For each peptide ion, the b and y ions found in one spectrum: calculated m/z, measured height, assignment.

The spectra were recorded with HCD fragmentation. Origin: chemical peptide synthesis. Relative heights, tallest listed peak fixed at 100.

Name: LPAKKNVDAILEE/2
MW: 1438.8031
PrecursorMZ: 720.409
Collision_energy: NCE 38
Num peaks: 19
148.060 32 y1+
211.144 32 b2+
277.103 19 y2+
282.181 13 b3+
376.245 7 b7++
390.187 9 y3+
410.276 19 b4+
433.758 15 b8++
469.277 100 b9++
525.819 41 b10++
538.371 11 b5+
582.361 2 b11++
652.414 6 b6+
751.482 18 b7+
866.509 11 b8+
937.547 54 b9+
1050.631 32 b10+
1163.715 4 b11+
1229.674 1 y11+

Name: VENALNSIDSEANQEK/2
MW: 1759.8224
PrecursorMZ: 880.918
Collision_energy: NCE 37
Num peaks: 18
147.113 10 y1+
229.118 95 b2+
276.155 17 y2+
343.161 100 b3+
404.214 19 y3+
414.198 54 b4+
518.257 56 y4+
527.282 9 b5+
589.294 59 y5+
718.337 17 y6+
728.357 3 b7+
805.369 50 y7+
920.396 57 y8+
1033.480 22 y9+
1120.512 33 y10+
1234.555 34 y11+
1347.639 11 y12+
1418.676 4 y13+

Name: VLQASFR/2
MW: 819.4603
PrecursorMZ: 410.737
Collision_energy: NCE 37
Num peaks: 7
175.119 49 y1+
213.160 13 b2+
322.187 16 y2+
409.219 36 y3+
480.257 81 y4+
608.315 100 y5+
721.399 28 y6+

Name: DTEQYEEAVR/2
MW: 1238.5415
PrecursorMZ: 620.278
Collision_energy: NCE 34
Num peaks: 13
175.119 40 y1+
217.082 22 b2+
274.187 12 y2+
345.224 27 y3+
346.124 14 b3+
383.690 1 y6++
474.183 6 b4+
474.267 39 y4+
603.310 64 y5+
637.246 3 b5+
766.373 100 y6+
894.432 53 y7+
1023.474 18 y8+

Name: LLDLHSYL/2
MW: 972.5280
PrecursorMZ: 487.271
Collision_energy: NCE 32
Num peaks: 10
132.102 50 y1+
227.175 40 b2+
295.165 11 y2+
342.202 10 b3+
519.256 75 y4+
632.340 27 y5+
679.377 16 b6+
747.367 100 y6+
842.441 30 b7+
860.451 60 y7+

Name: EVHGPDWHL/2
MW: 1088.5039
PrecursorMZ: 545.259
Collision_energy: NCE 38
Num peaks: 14
132.102 8 y1+
229.118 4 b2+
269.161 100 y2+
366.177 45 b3+
423.199 13 b4+
431.204 25 y7++
455.240 27 y3+
479.712 3 b8++
570.267 4 y4+
635.278 14 b6+
667.320 14 y5+
724.341 39 y6+
821.358 8 b7+
861.400 10 y7+

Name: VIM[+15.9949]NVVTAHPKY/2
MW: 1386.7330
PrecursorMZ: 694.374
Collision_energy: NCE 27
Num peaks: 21
182.081 2 y1+
213.160 43 b2+
360.195 50 b3+
407.229 87 y3+
408.224 9 y7++
474.238 31 b4+
544.288 21 y4+
573.307 39 b5+
588.298 82 y10++
603.837 3 b11++
615.325 16 y5+
644.840 29 y11++
672.375 7 b6+
716.373 50 y6+
773.423 2 b7+
815.441 100 y7+
844.460 3 b8+
914.509 20 y8+
981.519 16 b9+
1028.552 49 y9+
1175.588 34 y10+

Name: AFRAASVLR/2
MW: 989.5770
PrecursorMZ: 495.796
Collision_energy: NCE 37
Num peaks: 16
175.119 100 y1+
219.113 17 b2+
288.203 5 y2+
375.214 16 b3+
386.743 9 y7++
387.271 3 y3+
446.251 3 b4+
460.277 5 y8++
474.303 19 y4+
517.288 5 b5+
545.341 36 y5+
604.320 34 b6+
616.378 84 y6+
703.389 62 b7+
772.479 2 y7+
816.473 31 b8+

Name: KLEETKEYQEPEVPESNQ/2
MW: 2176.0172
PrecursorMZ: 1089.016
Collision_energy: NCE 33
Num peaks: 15
147.076 14 y1+
261.119 9 y2+
348.151 16 y3+
574.247 100 y5+
601.319 3 b5+
673.315 9 y6+
729.414 3 b6+
752.862 7 b12++
802.396 2 b13++
858.457 7 b7+
899.411 13 y8+
1021.520 5 b8+
1149.579 10 b9+
1278.621 16 b10+
1603.785 5 b13+

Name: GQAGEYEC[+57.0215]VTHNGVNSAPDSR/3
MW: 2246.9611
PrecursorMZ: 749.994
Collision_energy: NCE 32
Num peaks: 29
175.119 7 y1+
186.087 100 b2+
237.619 2 y4++
257.124 21 b3+
262.151 97 y2+
314.146 4 b4+
377.178 2 y3+
443.188 3 b5+
474.231 37 y4+
545.268 12 y5+
577.271 12 y11++
627.795 9 y12++
632.300 16 y6+
677.329 4 y13++
746.343 37 y7+
757.344 21 y14++
821.866 14 y15++
845.411 5 y8+
902.433 24 y9+
903.397 34 y16++
967.919 7 y17++
996.429 30 y18++
1016.476 29 y10+
1031.948 33 y19++
1153.534 19 y11+
1254.582 19 y12+
1353.651 4 y13+
1513.681 3 y14+
1642.724 1 y15+